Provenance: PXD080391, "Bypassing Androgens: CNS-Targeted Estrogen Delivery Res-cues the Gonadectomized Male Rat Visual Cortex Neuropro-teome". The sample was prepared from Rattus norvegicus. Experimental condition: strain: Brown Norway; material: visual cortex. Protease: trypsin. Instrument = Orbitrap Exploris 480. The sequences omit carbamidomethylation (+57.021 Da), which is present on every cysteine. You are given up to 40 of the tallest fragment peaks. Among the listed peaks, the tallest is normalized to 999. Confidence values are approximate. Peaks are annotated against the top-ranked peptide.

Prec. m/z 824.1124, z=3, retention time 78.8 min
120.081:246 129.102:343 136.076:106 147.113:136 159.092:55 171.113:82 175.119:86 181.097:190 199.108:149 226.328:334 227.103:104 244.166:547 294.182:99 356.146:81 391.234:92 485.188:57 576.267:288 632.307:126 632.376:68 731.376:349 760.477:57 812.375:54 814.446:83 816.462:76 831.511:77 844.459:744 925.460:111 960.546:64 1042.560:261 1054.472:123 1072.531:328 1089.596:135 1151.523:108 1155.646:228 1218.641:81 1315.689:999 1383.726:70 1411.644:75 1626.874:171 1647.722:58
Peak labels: 147.113 (y1), 244.166 (y2), 391.234 (y3), 632.376 (y5), 760.477 (y6), 831.511 (y7), 960.546 (y8), 1089.596 (y9), 1218.641 (y10), 1315.689 (y11), 1626.874 (y14), 632.307 (b6), 731.376 (b7), 844.459 (b8), 1042.560 (b10), 1155.646 (b11), 129.102 (y1-H2O), 816.462 (a8), 171.113 (internal PT-CO), 181.097 (internal PT-H2O), 199.108 (internal PT), 227.103 (internal PE), 356.146 (internal PEE), 485.188 (internal PEEE), 120.081 (immonium F)
Putative peptide: KGESVMVLPTLPEEEAKQLFPK
Match confidence: very strong
Other candidates: -
Mass error: -1.4 ppm
Bonds covered: 14 of 21
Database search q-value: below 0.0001
From protein: Peroxiredoxin-6 (Prdx6, O35244)
Protein positions: 183-204
Protein's organism: Rattus norvegicus
Measured neutral mass: 2469.315 Da
Order not shown by the fragments: K1-M6, P9-T10, Q18-L19